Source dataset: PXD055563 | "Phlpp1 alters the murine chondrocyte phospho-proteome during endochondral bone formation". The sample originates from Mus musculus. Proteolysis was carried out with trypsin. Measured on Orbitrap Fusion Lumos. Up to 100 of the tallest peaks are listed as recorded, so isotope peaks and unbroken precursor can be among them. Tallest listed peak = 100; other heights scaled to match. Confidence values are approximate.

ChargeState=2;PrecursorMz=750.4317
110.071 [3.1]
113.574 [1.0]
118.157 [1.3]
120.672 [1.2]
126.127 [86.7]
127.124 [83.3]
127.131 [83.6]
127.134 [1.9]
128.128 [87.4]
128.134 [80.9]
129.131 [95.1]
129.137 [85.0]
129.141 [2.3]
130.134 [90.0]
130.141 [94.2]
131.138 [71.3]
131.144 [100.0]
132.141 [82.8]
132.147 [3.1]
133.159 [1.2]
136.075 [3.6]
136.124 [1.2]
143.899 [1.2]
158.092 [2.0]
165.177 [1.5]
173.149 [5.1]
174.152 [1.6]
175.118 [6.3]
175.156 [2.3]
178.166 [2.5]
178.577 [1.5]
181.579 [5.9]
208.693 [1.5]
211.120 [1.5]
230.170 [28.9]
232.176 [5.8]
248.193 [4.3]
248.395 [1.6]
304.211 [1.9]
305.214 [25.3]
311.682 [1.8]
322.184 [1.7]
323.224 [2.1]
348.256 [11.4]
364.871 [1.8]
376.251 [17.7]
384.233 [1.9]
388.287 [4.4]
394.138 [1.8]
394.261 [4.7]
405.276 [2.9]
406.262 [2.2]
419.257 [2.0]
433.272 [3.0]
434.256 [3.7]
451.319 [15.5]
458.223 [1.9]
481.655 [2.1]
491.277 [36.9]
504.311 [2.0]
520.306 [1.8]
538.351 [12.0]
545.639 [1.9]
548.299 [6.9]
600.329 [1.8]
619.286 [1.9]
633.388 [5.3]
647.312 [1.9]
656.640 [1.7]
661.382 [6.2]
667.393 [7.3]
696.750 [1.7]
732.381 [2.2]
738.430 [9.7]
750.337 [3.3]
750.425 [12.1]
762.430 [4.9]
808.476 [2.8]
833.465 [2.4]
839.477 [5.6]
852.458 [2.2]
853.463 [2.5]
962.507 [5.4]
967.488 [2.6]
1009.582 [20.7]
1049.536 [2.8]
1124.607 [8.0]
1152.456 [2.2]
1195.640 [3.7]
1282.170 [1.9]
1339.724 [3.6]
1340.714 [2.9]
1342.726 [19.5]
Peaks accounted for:
451.319,y1
538.351,y2
667.393,y3
738.430,y4
839.477,y5
1009.582,y7
1124.607,y8
376.251,b1
491.277,b2
548.299,b3
661.382,b4
762.430,b5
833.465,b6
962.507,b7
1049.536,b8
348.256,a1
520.306,a3
633.388,a4
750.425,precursor(2+)
305.214,intact tag
126.127,reporter
127.124,reporter
127.131,reporter
127.134,reporter
128.128,reporter
128.134,reporter
129.131,reporter
129.137,reporter
129.141,reporter
130.134,reporter
130.141,reporter
131.138,reporter
131.144,reporter
132.141,reporter
132.147,reporter
Leading candidate: [TMTpro]-AN[Deamidated]GLTAESK[TMTpro]
Confidence in the match: confident, 99%
Modified residues: a TMTpro tag on the N-terminus, deamidation on N2 and a TMTpro tag on K9 | Chemical formula: C52[13C]14H112N12[15N]4O22 | Calculated monoisotopic mass: 1498.8488 Da | Neutral mass: 1498.849 Da | Stretches of unproven order: none